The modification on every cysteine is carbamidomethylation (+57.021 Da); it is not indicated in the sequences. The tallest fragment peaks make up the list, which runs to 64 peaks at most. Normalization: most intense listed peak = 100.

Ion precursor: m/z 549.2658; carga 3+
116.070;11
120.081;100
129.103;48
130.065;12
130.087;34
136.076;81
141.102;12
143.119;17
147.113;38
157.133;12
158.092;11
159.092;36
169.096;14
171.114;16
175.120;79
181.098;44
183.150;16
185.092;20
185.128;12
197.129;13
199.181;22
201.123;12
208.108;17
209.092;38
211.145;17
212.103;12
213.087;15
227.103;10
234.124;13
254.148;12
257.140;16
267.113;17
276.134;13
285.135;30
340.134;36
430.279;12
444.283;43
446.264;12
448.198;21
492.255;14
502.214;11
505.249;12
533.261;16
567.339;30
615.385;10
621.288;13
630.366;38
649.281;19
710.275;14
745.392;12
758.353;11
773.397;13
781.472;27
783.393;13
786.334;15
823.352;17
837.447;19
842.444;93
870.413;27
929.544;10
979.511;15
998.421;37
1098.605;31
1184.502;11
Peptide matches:
1. QPMYFHPDWPSLK: 0.99
PTMs: none
Formula: C79H108N18O19S
Explained intensity: 55%
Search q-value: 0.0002
Species: Streptomyces rimosus
Residues whose order the peaks leave open: Q1-F5, P10-L12
Assigned peaks: imm(F) 120.08, y1-H2O 129.10, y1-NH3 130.09, imm(Y) 136.08, y1 147.11, imm(W) 159.09, int. PS 185.09, int. SL 201.12, b2-H2O 208.11, b2-NH3 209.09, int. PD 213.09, int. FH-CO 257.14, int. FH 285.14, b3-NH3 340.13, y4 444.28, int. YFH 448.20, b4-H2O 502.21, y5 630.37, b5-H2O 649.28, y6 745.39, b6-H2O 786.33, y7 842.44, y8 979.51, b8-H2O 998.42, b9-H2O 1184.50

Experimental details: The origin of the sample is Streptomyces rimosus subsp. rimosus. The sample: material: cells. Digestion enzyme: trypsin. These spectra were measured on Q Exactive HF. The peak lists were processed by MaxQuant, which moves fragments of known charge to their 1+ m/z.